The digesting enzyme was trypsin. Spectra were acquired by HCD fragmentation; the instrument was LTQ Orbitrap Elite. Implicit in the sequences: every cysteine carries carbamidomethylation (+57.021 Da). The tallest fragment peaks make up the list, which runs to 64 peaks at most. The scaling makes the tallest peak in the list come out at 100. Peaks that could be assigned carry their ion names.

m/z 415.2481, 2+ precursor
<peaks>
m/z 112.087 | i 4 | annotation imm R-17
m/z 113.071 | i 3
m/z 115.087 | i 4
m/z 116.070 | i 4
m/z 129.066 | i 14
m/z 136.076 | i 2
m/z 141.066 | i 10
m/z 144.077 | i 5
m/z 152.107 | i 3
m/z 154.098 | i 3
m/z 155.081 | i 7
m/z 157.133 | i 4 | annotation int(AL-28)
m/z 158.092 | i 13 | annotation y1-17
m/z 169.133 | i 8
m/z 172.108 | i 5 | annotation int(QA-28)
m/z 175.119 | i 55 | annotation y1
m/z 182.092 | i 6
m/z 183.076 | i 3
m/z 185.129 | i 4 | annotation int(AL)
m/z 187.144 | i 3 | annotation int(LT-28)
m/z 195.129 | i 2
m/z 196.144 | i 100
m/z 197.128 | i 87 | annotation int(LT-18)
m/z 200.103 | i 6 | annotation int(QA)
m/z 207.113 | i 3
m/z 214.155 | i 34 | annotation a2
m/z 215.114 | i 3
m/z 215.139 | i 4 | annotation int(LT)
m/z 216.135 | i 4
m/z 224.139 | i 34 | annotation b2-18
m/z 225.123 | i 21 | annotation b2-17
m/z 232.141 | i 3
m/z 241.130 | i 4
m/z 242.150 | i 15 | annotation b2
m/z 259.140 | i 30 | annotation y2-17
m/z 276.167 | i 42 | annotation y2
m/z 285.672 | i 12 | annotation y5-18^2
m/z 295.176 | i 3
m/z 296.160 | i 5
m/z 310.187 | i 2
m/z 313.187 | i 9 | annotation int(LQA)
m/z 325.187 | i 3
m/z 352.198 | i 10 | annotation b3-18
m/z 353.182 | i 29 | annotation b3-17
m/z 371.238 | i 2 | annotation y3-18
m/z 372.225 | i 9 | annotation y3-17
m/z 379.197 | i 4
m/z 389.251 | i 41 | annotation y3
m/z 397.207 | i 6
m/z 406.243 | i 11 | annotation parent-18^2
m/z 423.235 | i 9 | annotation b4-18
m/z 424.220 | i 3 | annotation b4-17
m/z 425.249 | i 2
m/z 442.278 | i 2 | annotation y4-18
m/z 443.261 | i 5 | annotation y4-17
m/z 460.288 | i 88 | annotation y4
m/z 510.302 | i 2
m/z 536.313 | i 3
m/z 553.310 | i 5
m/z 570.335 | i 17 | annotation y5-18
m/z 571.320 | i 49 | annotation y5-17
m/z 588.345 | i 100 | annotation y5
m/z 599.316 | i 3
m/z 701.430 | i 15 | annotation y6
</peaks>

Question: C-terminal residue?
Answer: Arginine [R].

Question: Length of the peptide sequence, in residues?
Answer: It contains 7 residues.

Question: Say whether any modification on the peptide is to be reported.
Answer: No, none.

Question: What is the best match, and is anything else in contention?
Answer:
- QLQALTR, 99%

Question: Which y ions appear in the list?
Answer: y1, y2, y3, y4, y5 and y6.

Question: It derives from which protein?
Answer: Extracellular matrix protein 1 (Ecm1, Q61508), residues 353 to 359; the same sequence is also encoded elsewhere (other genes: 1).